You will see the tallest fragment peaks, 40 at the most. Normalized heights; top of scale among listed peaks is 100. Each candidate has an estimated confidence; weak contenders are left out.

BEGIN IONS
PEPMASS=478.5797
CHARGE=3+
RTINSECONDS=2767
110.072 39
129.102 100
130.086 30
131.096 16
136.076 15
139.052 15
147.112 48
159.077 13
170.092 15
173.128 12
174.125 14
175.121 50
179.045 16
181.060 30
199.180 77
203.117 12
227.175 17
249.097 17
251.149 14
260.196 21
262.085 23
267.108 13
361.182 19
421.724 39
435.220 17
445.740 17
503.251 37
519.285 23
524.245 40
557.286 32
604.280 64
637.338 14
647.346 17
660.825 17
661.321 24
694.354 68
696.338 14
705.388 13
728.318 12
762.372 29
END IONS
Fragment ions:
  175.121 y(1)
  519.285 y(5)
  647.346 y(6)
  762.372 y(7)
  445.740 y(8)++
  503.251 y(9)++
  604.280 y(11)++
  660.825 y(12)++
  227.175 b(2)
  199.180 a(2)
  661.321 y(12)++ isotope
Top candidate: LISDDKDQSSVAR (confidence 99%)
Formula: C58H100N18O24; Explained intensity: 34%; Cleavages seen: 8 of 12; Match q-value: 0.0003; Protein's organism: Physcomitrium patens; Precursor neutral mass: 1432.717 Da

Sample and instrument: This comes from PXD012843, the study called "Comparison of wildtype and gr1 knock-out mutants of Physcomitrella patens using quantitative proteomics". The sample material stems from Physcomitrium patens. Sample details: material: protonema; treatment: high light; time: 1 h; mixed genotypes: wild type background (plastid roGFP2 sensor line) and gr1 knockout. The digestion used trypsin. How were the spectra acquired? On Q Exactive, using HCD.